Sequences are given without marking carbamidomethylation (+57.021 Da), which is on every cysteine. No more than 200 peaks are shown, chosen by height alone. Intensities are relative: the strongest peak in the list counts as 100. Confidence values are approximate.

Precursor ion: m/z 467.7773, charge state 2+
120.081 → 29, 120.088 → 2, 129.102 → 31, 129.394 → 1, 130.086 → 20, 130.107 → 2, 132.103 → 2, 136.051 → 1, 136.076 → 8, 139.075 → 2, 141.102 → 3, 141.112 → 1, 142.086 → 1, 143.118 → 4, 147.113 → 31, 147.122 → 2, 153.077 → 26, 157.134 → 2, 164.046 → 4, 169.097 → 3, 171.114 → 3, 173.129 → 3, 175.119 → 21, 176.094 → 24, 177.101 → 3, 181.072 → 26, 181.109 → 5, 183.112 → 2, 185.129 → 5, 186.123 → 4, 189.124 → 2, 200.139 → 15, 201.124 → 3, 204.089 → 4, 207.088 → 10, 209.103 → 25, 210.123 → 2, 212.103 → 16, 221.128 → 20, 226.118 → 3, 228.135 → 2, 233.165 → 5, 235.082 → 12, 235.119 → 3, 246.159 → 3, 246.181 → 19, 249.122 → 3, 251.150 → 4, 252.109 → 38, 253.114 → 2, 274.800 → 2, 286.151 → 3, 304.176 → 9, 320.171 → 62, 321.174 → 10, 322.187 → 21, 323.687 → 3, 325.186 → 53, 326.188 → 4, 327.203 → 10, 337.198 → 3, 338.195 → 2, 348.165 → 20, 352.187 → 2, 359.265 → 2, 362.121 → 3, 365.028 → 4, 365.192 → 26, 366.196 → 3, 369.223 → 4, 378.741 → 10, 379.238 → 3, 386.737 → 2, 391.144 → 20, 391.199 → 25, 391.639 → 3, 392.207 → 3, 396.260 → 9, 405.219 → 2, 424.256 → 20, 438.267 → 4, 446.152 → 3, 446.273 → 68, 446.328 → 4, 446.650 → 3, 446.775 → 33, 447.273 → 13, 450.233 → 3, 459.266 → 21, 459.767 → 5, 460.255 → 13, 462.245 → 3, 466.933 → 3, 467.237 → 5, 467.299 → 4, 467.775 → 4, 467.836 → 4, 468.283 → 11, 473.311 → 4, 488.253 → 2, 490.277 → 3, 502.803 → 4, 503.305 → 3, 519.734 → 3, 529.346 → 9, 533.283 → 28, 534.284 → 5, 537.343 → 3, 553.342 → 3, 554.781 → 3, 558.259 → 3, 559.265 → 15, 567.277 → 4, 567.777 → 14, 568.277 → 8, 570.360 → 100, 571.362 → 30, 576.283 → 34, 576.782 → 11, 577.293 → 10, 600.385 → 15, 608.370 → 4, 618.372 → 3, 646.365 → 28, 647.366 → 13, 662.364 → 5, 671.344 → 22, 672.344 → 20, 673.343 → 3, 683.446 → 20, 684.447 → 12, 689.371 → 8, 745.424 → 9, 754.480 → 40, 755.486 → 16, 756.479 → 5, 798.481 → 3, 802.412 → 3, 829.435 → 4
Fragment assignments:
129.102  y1-H2O
130.086  y1-NH3
130.107  y1-H2O+i
147.113  y1
153.077  a1
181.072  b1
246.181  y2
252.109  b2
253.114  b2+i
325.186  IPN internal
326.188  IPN internal+i
327.203  NLV internal
337.198  a3
359.265  y3
365.192  b3
366.196  b3+i
424.256  PNLV internal
438.267  IPNL internal
459.266  precursor-NH3(2+)
459.767  precursor-NH3(2+)+i
462.245  b4
467.775  precursor(2+)
473.311  y4
559.265  b5-NH3
570.360  y5
571.362  y5+i
576.283  b5
683.446  y6
684.447  y6+i
689.371  b6
754.480  y7
755.486  y7+i
Best candidate: (carb)-HAIPNLVK (high)
Modifications: carbamylation on the N-terminus
Theoretical neutral mass: 933.5396 Da
Precursor mass error: +0.5 ppm
Backbone bonds with an ion: 7 of 7
Organism: Homo sapiens
Measured neutral mass: 933.540 Da
Order not fixed by the main ion series: none

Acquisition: The sample comes from Homo sapiens. Conditions of this sample: run type: fraction series; strain: HEK293; material: cells; fraction: 18. Proteolysis: trypsin. How were the ions fragmented? By HCD.